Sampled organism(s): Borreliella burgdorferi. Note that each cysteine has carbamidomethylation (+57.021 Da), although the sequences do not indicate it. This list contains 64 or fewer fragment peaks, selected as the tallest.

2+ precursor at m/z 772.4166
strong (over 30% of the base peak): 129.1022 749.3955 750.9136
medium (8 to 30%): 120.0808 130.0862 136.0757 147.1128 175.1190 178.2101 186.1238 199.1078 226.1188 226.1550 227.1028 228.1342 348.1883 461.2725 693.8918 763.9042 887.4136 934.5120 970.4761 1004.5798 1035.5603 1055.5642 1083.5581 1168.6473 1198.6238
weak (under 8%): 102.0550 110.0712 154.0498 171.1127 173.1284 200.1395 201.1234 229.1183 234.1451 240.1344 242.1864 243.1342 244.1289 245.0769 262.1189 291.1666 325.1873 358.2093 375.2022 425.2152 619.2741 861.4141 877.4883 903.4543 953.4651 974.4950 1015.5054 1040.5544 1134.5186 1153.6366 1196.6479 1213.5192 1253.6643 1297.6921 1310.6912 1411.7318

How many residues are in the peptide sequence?
Residues: 14.

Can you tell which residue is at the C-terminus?
It is lysine (K).

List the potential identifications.
[Acetyl]-N[Deamidated]PERPFVSIIGGSK
Confidence: high
Not ruled out: n/a

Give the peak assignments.
immonium E at 102.0550 | immonium F at 120.0808 | y1-H2O at 129.1022 | y1-NH3 at 130.0862 | y1 at 147.1128 | a2 at 227.1028 | int IGG at 228.1342 | y2 at 234.1451 | y3 at 291.1666 | y4 at 348.1883 | y5 at 461.2725 | y13++ at 693.8918 | p-NH3++ at 763.9042 | y10 at 1004.5798 | a9 at 1055.5642 | b9 at 1083.5581 | b11 at 1253.6643

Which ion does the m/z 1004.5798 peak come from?
What appears at m/z 1004.5798 is y10, namely the last 10 residues (PFVSIIGGSK), charge 1+.

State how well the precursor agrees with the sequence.
The calculated m/z comes out at 772.4094, for an error of +9.3 ppm.